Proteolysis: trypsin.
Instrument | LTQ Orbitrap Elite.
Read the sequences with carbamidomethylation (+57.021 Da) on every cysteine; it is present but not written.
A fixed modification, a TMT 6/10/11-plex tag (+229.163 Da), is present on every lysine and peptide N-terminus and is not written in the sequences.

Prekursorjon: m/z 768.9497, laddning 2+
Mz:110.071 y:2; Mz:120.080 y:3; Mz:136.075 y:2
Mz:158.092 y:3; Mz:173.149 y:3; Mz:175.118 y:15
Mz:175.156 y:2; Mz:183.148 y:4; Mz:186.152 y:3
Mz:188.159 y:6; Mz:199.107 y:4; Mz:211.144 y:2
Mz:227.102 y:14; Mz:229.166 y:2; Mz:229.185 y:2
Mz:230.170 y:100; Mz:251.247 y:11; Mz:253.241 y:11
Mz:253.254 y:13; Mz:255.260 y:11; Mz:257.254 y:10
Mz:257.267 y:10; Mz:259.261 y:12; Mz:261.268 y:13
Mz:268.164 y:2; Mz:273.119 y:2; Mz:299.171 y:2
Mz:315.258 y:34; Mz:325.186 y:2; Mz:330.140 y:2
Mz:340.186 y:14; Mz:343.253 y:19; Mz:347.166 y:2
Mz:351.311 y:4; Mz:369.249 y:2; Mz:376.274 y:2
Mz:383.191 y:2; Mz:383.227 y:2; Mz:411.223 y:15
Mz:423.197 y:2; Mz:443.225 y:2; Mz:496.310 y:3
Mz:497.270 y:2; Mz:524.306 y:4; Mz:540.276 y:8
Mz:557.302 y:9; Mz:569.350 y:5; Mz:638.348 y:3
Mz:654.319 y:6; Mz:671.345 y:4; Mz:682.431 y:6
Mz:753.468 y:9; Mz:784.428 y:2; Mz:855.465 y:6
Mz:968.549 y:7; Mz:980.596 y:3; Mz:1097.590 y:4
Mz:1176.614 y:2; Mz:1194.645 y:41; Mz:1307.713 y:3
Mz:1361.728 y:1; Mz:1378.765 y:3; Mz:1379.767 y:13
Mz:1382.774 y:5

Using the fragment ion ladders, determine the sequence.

Converting the precursor at m/z 768.9497 (2+) to neutral mass gives 1535.885 Da.

y ladder, starting at 19.018 for water plus a proton, read from the C-terminus:
y1 175.118: +156.100 = R
y3 347.166: +172.048 = possibly D + G
y5 557.302: +210.136 = possibly L/I + P
y6 671.345: +114.043 = N
y7 784.428: +113.083 = L/I
y8 855.465: +71.037 = A
y9 968.549: +113.084 = L/I
y10 1097.590: +129.041 = E
y11 1194.645: +97.055 = P
Between the last y ion and the whole peptide (MH+): 342.25 = L/I with the terminal +229.16

b ions read from the N-terminal end; the starting point is a proton (1.007):
b1 343.253: +342.246 = L/I with the terminal +229.16
b3 569.350: +226.097 = possibly E + P
b4 682.431: +113.081 = L/I
b5 753.468: +71.037 = A
b7 980.596: +227.128 = possibly A + R, or L/I + N, or Q + V

These singly charged ions give only part of the sequence: LPELALN[210.136 Da][172.048 Da]R. Mass does not tell L from I, so L stands for either.

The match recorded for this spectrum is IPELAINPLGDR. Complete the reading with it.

PL accounts for the 210.136 gap (calc. 210.137).
GD accounts for the 172.048 gap (calc. 172.048).
Its calculated mass is 1535.887 Da, and the precursor gives 1535.885.

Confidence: 0.99
Fragment ions:
y1-NH3: 158.092
y1: 175.118
cleaved tag: 230.170
internal-PLG: 268.164
y2-NH3: 273.119
internal-AIN: 299.171
a1: 315.258
internal-INP: 325.186
y3-NH3: 330.140
internal-PEL: 340.186
b1: 343.253
y3: 347.166
internal-PLGD: 383.191
internal-PELA: 411.223
y4-NH3: 443.225
internal-PELAI: 524.306
y5-NH3: 540.276
y5: 557.302
b3: 569.350
internal-PELAIN: 638.348
y6-NH3: 654.319
y6: 671.345
b4: 682.431
b5: 753.468
y7: 784.428
y8: 855.465
y9: 968.549
b7: 980.596
y10: 1097.590
y11: 1194.645